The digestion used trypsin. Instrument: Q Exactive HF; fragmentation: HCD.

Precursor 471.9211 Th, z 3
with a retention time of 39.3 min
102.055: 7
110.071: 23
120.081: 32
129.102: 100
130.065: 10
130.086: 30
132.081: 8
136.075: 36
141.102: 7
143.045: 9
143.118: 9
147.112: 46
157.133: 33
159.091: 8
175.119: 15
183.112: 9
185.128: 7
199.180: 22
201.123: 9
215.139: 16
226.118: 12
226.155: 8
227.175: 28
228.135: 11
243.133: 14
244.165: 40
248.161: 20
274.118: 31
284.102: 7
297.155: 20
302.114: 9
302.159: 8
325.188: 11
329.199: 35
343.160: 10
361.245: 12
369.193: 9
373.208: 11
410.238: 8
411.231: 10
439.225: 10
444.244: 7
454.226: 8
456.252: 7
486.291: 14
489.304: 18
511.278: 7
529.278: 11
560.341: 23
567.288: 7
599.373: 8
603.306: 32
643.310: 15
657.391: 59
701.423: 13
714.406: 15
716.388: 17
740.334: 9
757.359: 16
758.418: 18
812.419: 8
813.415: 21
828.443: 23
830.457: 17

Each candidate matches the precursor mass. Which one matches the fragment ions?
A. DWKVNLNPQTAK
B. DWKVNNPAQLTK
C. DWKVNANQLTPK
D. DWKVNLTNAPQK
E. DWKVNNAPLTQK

Best fit: B
How many b and y ions does each candidate match? 4 for A, 10 for B, 5 for C, 4 for D and 8 for E.

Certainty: secure, 99%
Fragment ions:
m/z 147.11: y1 +K
m/z 248.16: y2 +T
m/z 361.25: y3 +L
m/z 489.30: y4 +Q
m/z 560.34: y5 +A
m/z 657.39: y6 +P
m/z 329.20: y6++
m/z 302.11: b2 +DW
m/z 529.28: b4 +KV
m/z 757.36: b6 +NN
m/z 129.10: y1-H2O
m/z 130.09: y1-NH3
m/z 284.10: b2-H2O
m/z 740.33: b6-NH3
m/z 454.23: b8-H2O++
m/z 274.12: a2
m/z 297.16: internal PAQ
m/z 410.24: internal PAQL
m/z 159.09: W immonium